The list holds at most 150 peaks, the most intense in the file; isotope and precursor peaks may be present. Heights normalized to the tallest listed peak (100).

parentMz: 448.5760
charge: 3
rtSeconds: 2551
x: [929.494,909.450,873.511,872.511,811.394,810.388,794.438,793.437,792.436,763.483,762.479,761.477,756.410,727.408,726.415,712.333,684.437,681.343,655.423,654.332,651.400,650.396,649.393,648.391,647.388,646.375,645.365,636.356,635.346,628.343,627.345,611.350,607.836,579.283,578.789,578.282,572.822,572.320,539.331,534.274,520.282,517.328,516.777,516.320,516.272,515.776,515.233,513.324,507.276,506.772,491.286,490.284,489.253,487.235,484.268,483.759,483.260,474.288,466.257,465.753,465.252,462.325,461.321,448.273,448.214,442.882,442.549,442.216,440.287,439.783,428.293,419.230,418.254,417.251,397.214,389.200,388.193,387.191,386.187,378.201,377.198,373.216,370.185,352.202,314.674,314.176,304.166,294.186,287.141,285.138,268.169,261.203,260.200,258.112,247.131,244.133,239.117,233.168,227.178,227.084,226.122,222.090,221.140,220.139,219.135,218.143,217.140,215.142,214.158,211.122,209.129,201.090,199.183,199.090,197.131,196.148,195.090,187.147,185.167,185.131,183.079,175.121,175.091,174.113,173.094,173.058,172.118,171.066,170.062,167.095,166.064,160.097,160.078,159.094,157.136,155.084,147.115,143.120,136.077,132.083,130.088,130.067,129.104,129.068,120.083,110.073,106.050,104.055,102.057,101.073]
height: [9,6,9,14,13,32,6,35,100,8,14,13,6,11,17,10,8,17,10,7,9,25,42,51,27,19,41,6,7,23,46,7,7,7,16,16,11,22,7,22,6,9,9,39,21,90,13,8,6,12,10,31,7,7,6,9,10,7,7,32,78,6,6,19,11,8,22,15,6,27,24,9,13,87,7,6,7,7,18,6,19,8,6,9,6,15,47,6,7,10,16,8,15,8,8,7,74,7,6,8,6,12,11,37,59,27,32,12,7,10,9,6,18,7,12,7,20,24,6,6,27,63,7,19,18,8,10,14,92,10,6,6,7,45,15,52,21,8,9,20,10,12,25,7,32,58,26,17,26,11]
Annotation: 792.436 -> y6 | 515.776 -> y8++ | 417.251 -> y3 | 465.252 -> y7++ | 239.117 -> internal TH | 175.121 -> y1 | 110.073 -> immonium H | 304.166 -> y2 | 645.365 -> y5 | 516.320 -> y4 | 793.437 -> y6 isotope | 810.388 -> b7-H2O | 465.753 -> y7++ isotope | 120.083 -> immonium F | 183.079 -> b2-H2O | 102.057 -> a1 | 187.147 -> internal IT-CO | 572.320 -> y9++ | 534.274 -> b5-H2O | 173.094 -> a2 | 386.187 -> internal THF | 681.343 -> b6-H2O | 314.176 -> b3 | 157.136 -> internal AI-CO | 418.254 -> y3 isotope | 811.394 -> b7-H2O isotope | 515.233 -> internal THFE | 197.131 -> internal IT-H2O | 506.772 -> y8-H2O++ | 215.142 -> internal IT | 572.822 -> y9++ isotope | 285.138 -> internal HF | 211.122 -> internal TH-CO | 352.202 -> internal ITH | 517.328 -> y4 isotope | 209.129 -> y3++ | 929.494 -> y7 | 607.836 -> y10++ | 466.257 -> y7++ 2nd isotope | 387.191 -> internal THF isotope | 397.214 -> b4-H2O | 287.141 -> y2-NH3 | 185.131 -> internal AI | 909.450 -> b8-H2O | 201.090 -> b2 | 794.438 -> y6 2nd isotope | 314.674 -> y5-NH3++ | 507.276 -> y8-H2O++ isotope
Best match: EAITHFEVIER - firm, 99%
Precursor error: +13.4 ppm; Matched intensity: 44%; Bonds covered: 10 of 10

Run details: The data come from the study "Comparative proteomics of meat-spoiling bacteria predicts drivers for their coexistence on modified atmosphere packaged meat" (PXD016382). Sample details: material: bacterial cells; medium: meat simulation medium; time: exponential growth phase. Peptides were produced with trypsin as the protease. Spectra were recorded on Q Exactive HF-X using HCD fragmentation.